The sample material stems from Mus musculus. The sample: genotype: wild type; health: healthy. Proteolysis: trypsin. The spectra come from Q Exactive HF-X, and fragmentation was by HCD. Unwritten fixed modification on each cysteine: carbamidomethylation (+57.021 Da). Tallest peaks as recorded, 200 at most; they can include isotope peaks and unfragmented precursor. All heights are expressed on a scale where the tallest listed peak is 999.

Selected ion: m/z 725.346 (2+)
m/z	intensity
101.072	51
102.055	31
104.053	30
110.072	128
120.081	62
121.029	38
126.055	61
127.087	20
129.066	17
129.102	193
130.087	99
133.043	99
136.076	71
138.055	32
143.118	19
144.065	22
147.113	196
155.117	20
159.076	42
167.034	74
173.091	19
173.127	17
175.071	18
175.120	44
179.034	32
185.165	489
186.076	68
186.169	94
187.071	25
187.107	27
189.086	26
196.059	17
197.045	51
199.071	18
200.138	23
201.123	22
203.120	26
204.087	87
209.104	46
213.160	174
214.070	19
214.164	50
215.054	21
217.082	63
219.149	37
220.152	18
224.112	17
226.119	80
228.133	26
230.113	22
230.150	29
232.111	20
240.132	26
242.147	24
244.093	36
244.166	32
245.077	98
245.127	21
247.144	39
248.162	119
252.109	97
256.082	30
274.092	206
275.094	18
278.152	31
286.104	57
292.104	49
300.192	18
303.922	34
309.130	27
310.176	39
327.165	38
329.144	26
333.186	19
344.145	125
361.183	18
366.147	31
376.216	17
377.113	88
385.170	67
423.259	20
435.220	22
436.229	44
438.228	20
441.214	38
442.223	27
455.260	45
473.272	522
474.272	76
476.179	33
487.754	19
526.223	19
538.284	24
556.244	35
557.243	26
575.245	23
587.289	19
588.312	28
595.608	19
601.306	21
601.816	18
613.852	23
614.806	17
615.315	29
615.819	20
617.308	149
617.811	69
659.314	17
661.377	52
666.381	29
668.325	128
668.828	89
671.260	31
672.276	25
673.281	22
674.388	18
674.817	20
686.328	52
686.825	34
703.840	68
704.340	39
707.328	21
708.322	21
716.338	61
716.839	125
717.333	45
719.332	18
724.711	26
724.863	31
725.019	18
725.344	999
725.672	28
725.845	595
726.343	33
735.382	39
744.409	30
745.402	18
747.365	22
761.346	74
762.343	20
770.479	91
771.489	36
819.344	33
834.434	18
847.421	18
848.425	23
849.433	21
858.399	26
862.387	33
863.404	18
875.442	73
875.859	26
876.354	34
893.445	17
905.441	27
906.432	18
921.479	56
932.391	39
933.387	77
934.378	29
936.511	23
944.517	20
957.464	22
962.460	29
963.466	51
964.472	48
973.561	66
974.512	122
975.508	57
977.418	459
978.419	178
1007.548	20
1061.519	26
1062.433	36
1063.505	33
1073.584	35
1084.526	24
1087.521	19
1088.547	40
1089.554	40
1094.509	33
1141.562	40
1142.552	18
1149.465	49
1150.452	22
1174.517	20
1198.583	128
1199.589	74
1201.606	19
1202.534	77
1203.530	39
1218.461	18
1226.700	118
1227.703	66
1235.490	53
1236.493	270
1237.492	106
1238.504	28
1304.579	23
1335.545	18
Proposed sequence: TDCVVMRDPQTK
Confidence in the match: 0.99
Elemental formula: C58H100N18O21S2
Identified fragments:
precursor^2 725.34
precursor^2+i 725.85
y4 473.27
b8 977.42
y1 147.11
y1-H2O 129.10
b8+i 978.42
y10^2 617.31
precursor-NH3^2 716.84
y8 974.51
y2 248.16
y1-NH3 130.09
immonium C(cam) 133.04
b3 377.11
b10 1202.53
y4+i 474.27
y7 875.44
y10^2+i 617.81
b2 217.08
precursor-H2O^2 716.34
y8+i 975.51
immonium Q 101.07
y4-H2O 455.26
b10+i 1203.53
int PQT 327.17
y9 1073.58
b7 862.39
b4 476.18
precursor^2+2i 726.34
y6 744.41
immonium M 104.05
y2-H2O 230.15
a2 189.09
b5 575.25
y7^2 438.23
y11^2 674.82
y8^2 487.75
b2-H2O 199.07
y3 376.22